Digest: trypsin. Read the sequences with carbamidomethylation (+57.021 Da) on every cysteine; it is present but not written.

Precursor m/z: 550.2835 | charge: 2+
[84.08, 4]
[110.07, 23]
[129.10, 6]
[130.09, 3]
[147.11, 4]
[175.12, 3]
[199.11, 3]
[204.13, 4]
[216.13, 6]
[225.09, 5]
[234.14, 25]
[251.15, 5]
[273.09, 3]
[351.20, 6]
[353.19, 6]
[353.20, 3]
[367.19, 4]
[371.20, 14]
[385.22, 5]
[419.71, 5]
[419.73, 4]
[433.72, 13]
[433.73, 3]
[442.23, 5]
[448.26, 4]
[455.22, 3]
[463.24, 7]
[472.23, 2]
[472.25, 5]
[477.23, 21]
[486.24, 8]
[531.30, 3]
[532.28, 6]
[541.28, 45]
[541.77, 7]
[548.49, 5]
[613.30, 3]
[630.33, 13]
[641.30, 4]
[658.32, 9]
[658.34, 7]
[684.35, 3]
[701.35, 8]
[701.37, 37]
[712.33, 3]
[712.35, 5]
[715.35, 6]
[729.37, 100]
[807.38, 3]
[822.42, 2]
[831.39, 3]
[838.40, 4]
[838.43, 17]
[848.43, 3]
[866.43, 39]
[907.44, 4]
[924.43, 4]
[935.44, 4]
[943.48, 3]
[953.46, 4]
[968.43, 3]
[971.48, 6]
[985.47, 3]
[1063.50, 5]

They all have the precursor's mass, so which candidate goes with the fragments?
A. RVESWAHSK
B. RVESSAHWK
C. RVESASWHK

Pick A, RVESWAHSK.

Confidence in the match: secure, 99%
Fragment matches:
147.11	y1
234.14	y2
371.20	y3
442.23	y4
715.35	y6
943.48	y8
472.23	y8²⁺
385.22	b3
472.25	b4
658.32	b5
729.37	b6
866.43	b7
433.72	b7²⁺
953.46	b8
477.23	b8²⁺
129.10	y1-H2O
216.13	y2-H2O
353.19	y3-H2O
463.24	y8-H2O²⁺
455.22	b4-NH3
641.30	b5-NH3
712.35	b6-NH3
935.44	b8-H2O
630.33	a5
701.37	a6
838.43	a7
541.28	prec-H2O²⁺
541.77	prec-NH3²⁺
110.07	H immonium